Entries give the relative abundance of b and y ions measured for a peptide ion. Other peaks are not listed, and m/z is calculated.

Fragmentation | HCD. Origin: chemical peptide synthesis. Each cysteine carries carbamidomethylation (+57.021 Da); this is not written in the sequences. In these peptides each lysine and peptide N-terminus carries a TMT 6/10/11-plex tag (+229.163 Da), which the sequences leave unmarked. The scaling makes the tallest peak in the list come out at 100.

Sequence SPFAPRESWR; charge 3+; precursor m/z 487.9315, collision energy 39
175.1190 : 100 "y(1)"
317.2022 : 64 "b(1)"
361.1983 : 4 "y(2)"
367.1906 : 1 "y(5)²⁺"
414.2550 : 7 "b(2)"
415.7170 : 7 "y(6)²⁺"
443.2608 : 9 "b(6)²⁺"
448.2303 : 19 "y(3)"
451.2356 : 7 "y(7)²⁺"
507.7821 : 6 "b(7)²⁺"
524.7698 : 3 "y(8)²⁺"
551.2982 : 17 "b(8)²⁺"
561.3234 : 66 "b(3)"
573.2961 : 36 "y(9)²⁺"
577.2729 : 19 "y(4)"
632.3605 : 35 "b(4)"
644.3378 : 14 "b(9)²⁺"
729.4133 : 20 "b(5)"
830.4268 : 2 "y(6)"

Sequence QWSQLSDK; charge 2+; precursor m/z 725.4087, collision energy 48
358.2288 : 100 "b(1)"
376.2757 : 56 "y(1)"
491.3027 : 7 "y(2)"
544.3081 : 18 "b(2)"
578.3347 : 15 "y(3)"
631.3401 : 17 "b(3)"
691.4188 : 6 "y(4)"
759.3987 : 10 "b(4)"
872.4828 : 2 "b(5)"
906.5094 : 3 "y(6)"
1092.5887 : 2 "y(7)"

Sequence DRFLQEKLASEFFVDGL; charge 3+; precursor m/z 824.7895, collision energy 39
132.1019 : 27 "y(1)"
189.1234 : 29 "y(2)"
251.1528 : 10 "b(2)²⁺"
304.1503 : 5 "y(3)"
345.1971 : 27 "b(1)"
445.2583 : 5 "b(5)²⁺"
501.2982 : 7 "b(2)"
509.7796 : 5 "b(6)²⁺"
688.4086 : 22 "b(7)²⁺"
744.9506 : 22 "b(8)²⁺"
761.4507 : 4 "b(4)"
780.4691 : 21 "b(9)²⁺"
823.9852 : 31 "b(10)²⁺"
888.5065 : 100 "b(11)²⁺"
889.5093 : 17 "b(5)"
962.0406 : 29 "b(12)²⁺"
1018.5519 : 8 "b(6)"
1035.5748 : 9 "b(13)²⁺"

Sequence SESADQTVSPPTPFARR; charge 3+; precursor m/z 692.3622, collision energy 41
175.1190 : 40 "y(1)"
317.2022 : 10 "b(1)"
323.6928 : 11 "y(5)²⁺"
331.2201 : 2 "y(2)"
374.2166 : 3 "y(6)²⁺"
402.2572 : 2 "y(3)"
422.7430 : 15 "y(7)²⁺"
446.2448 : 23 "b(2)"
471.2694 : 31 "y(8)²⁺"
514.7855 : 12 "y(9)²⁺"
533.2769 : 31 "b(3)"
549.3256 : 2 "y(4)"
564.3196 : 2 "y(10)²⁺"
604.3140 : 49 "b(4)"
614.8435 : 2 "y(11)²⁺"
646.3784 : 12 "y(5)"
678.8727 : 11 "y(12)²⁺"
719.3409 : 100 "b(5)"
736.3862 : 10 "y(13)²⁺"
747.4260 : 3 "y(6)"
815.4208 : 1 "y(15)²⁺"
844.4788 : 15 "y(7)"
847.3995 : 45 "b(6)"
941.5316 : 14 "y(8)"
948.4471 : 26 "b(7)"
950.9838 : 1 "b(16)²⁺"
1028.5636 : 6 "y(9)"
1047.5156 : 5 "b(8)"
1127.6320 : 2 "y(10)"
1134.5476 : 3 "b(9)"

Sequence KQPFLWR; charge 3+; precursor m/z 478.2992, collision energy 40
175.1190 : 100 "y(1)"
294.2177 : 29 "b(1)²⁺"
358.2470 : 74 "b(2)²⁺"
361.1983 : 15 "y(2)"
406.7733 : 12 "b(3)²⁺"
474.2823 : 11 "y(3)"
480.3076 : 84 "b(4)²⁺"
536.8496 : 26 "b(5)²⁺"
587.4281 : 12 "b(1)"
621.3508 : 16 "y(4)"
715.4867 : 6 "b(2)"
718.4035 : 56 "y(5)"
846.4621 : 14 "y(6)"
959.6078 : 5 "b(4)"

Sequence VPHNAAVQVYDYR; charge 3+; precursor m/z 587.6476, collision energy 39
175.1190 : 30 "y(1)"
282.1788 : 44 "b(3)²⁺"
329.2386 : 47 "b(1)"
338.1823 : 82 "y(2)"
339.2003 : 100 "b(4)²⁺"
374.7188 : 67 "b(5)²⁺"
410.2374 : 27 "b(6)²⁺"
426.2914 : 18 "b(2)"
453.2092 : 3 "y(3)"
459.7716 : 3 "b(7)²⁺"
523.8008 : 1 "b(8)²⁺"
563.3503 : 19 "b(3)"
616.2725 : 5 "y(4)"
677.3932 : 2 "b(4)"
715.3409 : 8 "y(5)"
748.4304 : 2 "b(5)"
819.4675 : 2 "b(6)"
843.3995 : 12 "y(6)"
942.4680 : 9 "y(7)"
1013.5051 : 8 "y(8)"
1084.5422 : 3 "y(9)"

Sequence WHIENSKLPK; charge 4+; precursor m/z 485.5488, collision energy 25
237.1679 : 10 "y(2)²⁺"
277.1579 : 26 "b(2)²⁺"
333.6999 : 20 "b(3)²⁺"
376.2757 : 6 "y(1)"
398.2212 : 48 "b(4)²⁺"
416.2495 : 3 "b(1)"
425.2675 : 1 "y(7)³⁺"
451.9275 : 54 "b(7)³⁺"
455.2426 : 12 "b(5)²⁺"
462.9622 : 7 "y(8)³⁺"
472.3389 : 15 "y(4)²⁺"
473.3285 : 89 "y(2)"
489.6222 : 87 "b(8)³⁺"
498.7587 : 5 "b(6)²⁺"
508.6485 : 2 "y(9)³⁺"
515.8549 : 18 "y(5)²⁺"
553.3084 : 75 "b(2)"
572.8763 : 82 "y(6)²⁺"
586.4125 : 14 "y(3)"
637.3976 : 100 "y(7)²⁺"
666.3925 : 4 "b(3)"
677.3876 : 4 "b(7)²⁺"
693.9397 : 11 "y(8)²⁺"
733.9296 : 5 "b(8)²⁺"
795.4351 : 1 "b(4)"

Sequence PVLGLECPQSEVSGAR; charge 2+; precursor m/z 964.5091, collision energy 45
175.1190 : 66 "y(1)"
246.1561 : 11 "y(2)"
303.1775 : 13 "y(3)"
327.2230 : 13 "b(1)"
390.2096 : 17 "y(4)"
426.2914 : 100 "b(2)"
489.2780 : 32 "y(5)"
539.3754 : 38 "b(3)"
596.3969 : 71 "b(4)"
618.3206 : 6 "y(6)"
705.3526 : 8 "y(7)"
709.4810 : 38 "b(5)"
838.5236 : 36 "b(6)"
930.4639 : 12 "y(9)"
998.5542 : 13 "b(7)"
1090.4946 : 12 "y(10)"
1389.6427 : 7 "y(13)"
1502.7268 : 5 "y(14)"

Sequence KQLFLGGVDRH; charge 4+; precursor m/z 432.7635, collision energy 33
156.0768 : 10 "y(1)"
263.6403 : 3 "y(4)²⁺"
292.1510 : 6 "y(5)²⁺"
294.2177 : 5 "b(1)²⁺"
312.1779 : 7 "y(2)"
320.6617 : 6 "y(6)²⁺"
358.2470 : 52 "b(2)²⁺"
377.2037 : 1 "y(7)²⁺"
414.7890 : 100 "b(3)²⁺"
427.2048 : 16 "y(3)"
488.3232 : 69 "b(4)²⁺"
526.2732 : 3 "y(4)"
544.8652 : 6 "b(5)²⁺"
573.3760 : 8 "b(6)²⁺"
583.2947 : 8 "y(5)"
601.8867 : 10 "b(7)²⁺"
640.3162 : 31 "y(6)"
753.4002 : 5 "y(7)"

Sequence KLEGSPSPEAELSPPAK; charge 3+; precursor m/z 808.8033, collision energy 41
272.6864 : 23 "y(3)²⁺"
294.2177 : 6 "b(1)²⁺"
321.2128 : 18 "y(4)²⁺"
350.7597 : 4 "b(2)²⁺"
376.2757 : 49 "y(1)"
415.2810 : 17 "b(3)²⁺"
443.7917 : 13 "b(4)²⁺"
447.3128 : 32 "y(2)"
487.3078 : 34 "b(5)²⁺"
535.8342 : 5 "b(6)²⁺"
544.3656 : 100 "y(3)"
579.3502 : 45 "b(7)²⁺"
587.4281 : 29 "b(1)"
627.8765 : 4 "b(8)²⁺"
641.4184 : 96 "y(4)"
692.3978 : 37 "b(9)²⁺"
700.5121 : 9 "b(2)"
727.9164 : 13 "b(10)²⁺"
728.4504 : 34 "y(5)"
792.4377 : 8 "b(11)²⁺"
829.5547 : 14 "b(3)"
841.5345 : 3 "y(6)"
886.5762 : 11 "b(4)"
970.5771 : 2 "y(7)"
973.6083 : 21 "b(5)"
1041.6141 : 1 "y(8)"
1157.6930 : 10 "b(7)"
1383.7885 : 2 "b(9)"

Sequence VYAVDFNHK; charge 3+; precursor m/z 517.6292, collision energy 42
257.1710 : 29 "y(2)²⁺"
314.1924 : 3 "y(3)²⁺"
329.2386 : 40 "b(1)"
376.2757 : 100 "y(1)"
387.7266 : 2 "y(4)²⁺"
492.3019 : 49 "b(2)"
513.3347 : 32 "y(2)"
563.3391 : 66 "b(3)"
627.3776 : 10 "y(3)"
662.4075 : 18 "b(4)"
774.4460 : 2 "y(4)"
777.4344 : 60 "b(5)"
889.4730 : 4 "y(5)"
924.5028 : 6 "b(6)"
1038.5458 : 2 "b(7)"

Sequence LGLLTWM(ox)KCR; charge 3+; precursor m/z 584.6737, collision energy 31
175.1190 : 65 "y(1)"
335.1496 : 7 "y(2)"
343.2543 : 55 "b(1)"
346.7074 : 19 "y(3)²⁺"
400.2757 : 18 "b(2)"
513.2648 : 12 "y(5)²⁺"
513.3598 : 70 "b(3)"
620.3306 : 13 "y(7)²⁺"
626.4438 : 79 "b(4)"
676.8726 : 11 "y(8)²⁺"
705.3834 : 76 "y(9)²⁺"
727.4915 : 100 "b(5)"
789.4510 : 45 "b(9)²⁺"
839.4429 : 8 "y(4)"
1025.5222 : 5 "y(5)"
1060.6062 : 4 "b(7)"

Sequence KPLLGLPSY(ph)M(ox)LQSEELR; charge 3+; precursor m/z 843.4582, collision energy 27
175.1190 : 7 "y(1)"
288.2030 : 9 "y(2)"
294.2177 : 9 "b(1)²⁺"
399.2861 : 6 "b(3)²⁺"
417.2456 : 5 "y(3)"
455.8281 : 17 "b(4)²⁺"
484.3389 : 13 "b(5)²⁺"
540.8809 : 100 "b(6)²⁺"
546.2882 : 2 "y(4)"
587.4281 : 8 "b(1)"
589.4073 : 3 "b(7)²⁺"
632.9233 : 5 "b(8)²⁺"
633.3203 : 7 "y(5)"
724.8100 : 68 "y(11)²⁺"
754.4381 : 2 "b(9)²⁺"
761.3788 : 5 "y(6)"
781.3521 : 4 "y(12)²⁺"
827.9558 : 5 "b(10)²⁺"
874.4629 : 3 "y(7)"
884.4979 : 4 "b(11)²⁺"
910.6490 : 4 "b(4)"
948.5272 : 6 "b(12)²⁺"
967.6705 : 4 "b(5)"
971.4732 : 4 "y(16)²⁺"
1056.5645 : 3 "b(14)²⁺"
1080.7545 : 23 "b(6)"
1121.0857 : 6 "b(15)²⁺"
1177.6278 : 4 "b(16)²⁺"
1448.6127 : 21 "y(11)"
1618.7183 : 3 "y(13)"

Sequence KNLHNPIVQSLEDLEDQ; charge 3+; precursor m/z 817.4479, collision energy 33
147.0764 : 45 "y(1)"
262.1034 : 65 "y(2)"
391.1460 : 9 "y(3)"
407.7812 : 4 "b(3)²⁺"
476.3106 : 17 "b(4)²⁺"
504.2300 : 4 "y(4)"
533.3321 : 69 "b(5)²⁺"
581.8585 : 25 "b(6)²⁺"
587.4281 : 3 "b(1)"
619.2570 : 2 "y(5)"
638.4005 : 85 "b(7)²⁺"
687.9348 : 90 "b(8)²⁺"
701.4710 : 1 "b(2)"
748.2996 : 2 "y(6)"
751.9640 : 70 "b(9)²⁺"
795.4800 : 36 "b(10)²⁺"
814.5551 : 5 "b(3)"
852.0220 : 15 "b(11)²⁺"
916.5433 : 27 "b(12)²⁺"
951.6140 : 10 "b(4)"
974.0568 : 100 "b(13)²⁺"
1030.5989 : 15 "b(14)²⁺"
1065.6570 : 21 "b(5)"
1095.1201 : 16 "b(15)²⁺"
1152.6337 : 14 "b(16)²⁺"
1275.7937 : 3 "b(7)"
1374.8622 : 4 "b(8)"